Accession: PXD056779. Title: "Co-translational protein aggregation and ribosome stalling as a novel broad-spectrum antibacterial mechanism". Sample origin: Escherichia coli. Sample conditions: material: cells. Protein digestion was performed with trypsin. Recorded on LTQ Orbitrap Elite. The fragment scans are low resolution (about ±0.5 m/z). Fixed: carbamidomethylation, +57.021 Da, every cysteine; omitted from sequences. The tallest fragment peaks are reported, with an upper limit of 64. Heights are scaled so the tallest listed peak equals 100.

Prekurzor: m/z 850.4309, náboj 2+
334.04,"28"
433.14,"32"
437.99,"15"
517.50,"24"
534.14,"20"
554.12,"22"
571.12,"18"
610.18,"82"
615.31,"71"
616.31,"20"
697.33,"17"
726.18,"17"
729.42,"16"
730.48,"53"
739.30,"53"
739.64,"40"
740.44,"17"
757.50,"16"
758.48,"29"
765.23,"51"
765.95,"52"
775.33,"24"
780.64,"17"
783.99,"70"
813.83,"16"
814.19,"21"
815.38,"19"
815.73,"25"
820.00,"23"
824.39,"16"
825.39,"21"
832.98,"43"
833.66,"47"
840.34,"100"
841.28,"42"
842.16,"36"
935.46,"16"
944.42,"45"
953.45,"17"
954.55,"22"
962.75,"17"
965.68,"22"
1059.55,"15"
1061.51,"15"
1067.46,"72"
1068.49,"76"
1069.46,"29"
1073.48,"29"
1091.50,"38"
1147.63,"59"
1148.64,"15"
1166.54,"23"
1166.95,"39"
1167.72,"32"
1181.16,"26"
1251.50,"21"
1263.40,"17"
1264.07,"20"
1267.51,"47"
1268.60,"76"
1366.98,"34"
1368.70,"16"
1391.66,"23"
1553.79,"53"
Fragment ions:
| m/z | ion |
|---|---|
| 437.99 | y3 +QYK |
| 610.18 | y5 +GD |
| 739.30 | y6 +E |
| 840.34 | y7 +T |
| 953.45 | y8 +I |
| 1067.46 | y9 +N |
| 1166.54 | y10 +V |
| 1267.51 | y11 +T |
| 765.23 | y13++ +YV |
| 334.04 | b3 +GIY |
| 433.14 | b4 +V |
| 534.14 | b5 +T |
| 1147.63 | b11 |
| 1553.79 | b14 +DQY |
| 935.46 | y8-H2O |
| 615.31 | b6-H2O |
| 729.42 | b7-H2O |
| 1073.48 | b10-NH3 |
| 616.31 | b6-H2O 13C |
| 1148.64 | b11 13C |
Best hit: GIYVTVNITEGDQYK, almost certain
Mods: none; Chemical formula: C76H118N18O26; Monoisotopic mass: 1698.8465 Da; Bond coverage: 12 of 14; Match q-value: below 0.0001; Organism: Escherichia coli; Residues whose order the peaks leave open: G1-I2, Q13-Y14